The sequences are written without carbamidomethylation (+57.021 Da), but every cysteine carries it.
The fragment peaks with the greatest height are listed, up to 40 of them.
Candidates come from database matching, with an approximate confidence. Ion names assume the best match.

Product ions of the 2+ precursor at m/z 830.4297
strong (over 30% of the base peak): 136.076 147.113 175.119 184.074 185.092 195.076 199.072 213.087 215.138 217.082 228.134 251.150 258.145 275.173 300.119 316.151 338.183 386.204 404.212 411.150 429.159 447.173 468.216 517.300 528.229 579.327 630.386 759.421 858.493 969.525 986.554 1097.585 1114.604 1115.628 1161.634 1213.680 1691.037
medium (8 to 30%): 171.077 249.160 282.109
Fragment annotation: 630.39 (y(5)) | 1114.60 (y(9)) | 386.20 (y(3)-H2O) | 759.42 (y(6)) | 217.08 (int. SE) | 199.07 (int. SE-H2O) | 858.49 (y(7)) | 447.17 (b(4)) | 1213.68 (y(10)) | 429.16 (b(4)-H2O) | 517.30 (y(4)) | 1097.59 (y(9)-NH3) | 986.55 (y(8)) | 404.21 (y(3)) | 969.53 (y(8)-NH3) | 258.15 (y(2)-NH3) | 300.12 (b(3)-H2O) | 275.17 (y(2)) | 228.13 (int. VQ) | 147.11 (y(1)) | 316.15 (int. SEV) | 213.09 (b(2)-H2O) | 528.23 (b(5)-H2O)
Peptide: ETSEVQQVEIIEQK
Est. probability: 0.99
Alternatives: none found
Formula: C70H118N18O28
Theoretical neutral mass: 1658.8363 Da
Precursor error: +5.1 ppm
Explained intensity: 68%
Backbone bonds with an ion: 10 of 13
Order not shown by the fragments: E1-E4

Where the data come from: Proteolysis: trypsin. Fragmented by HCD.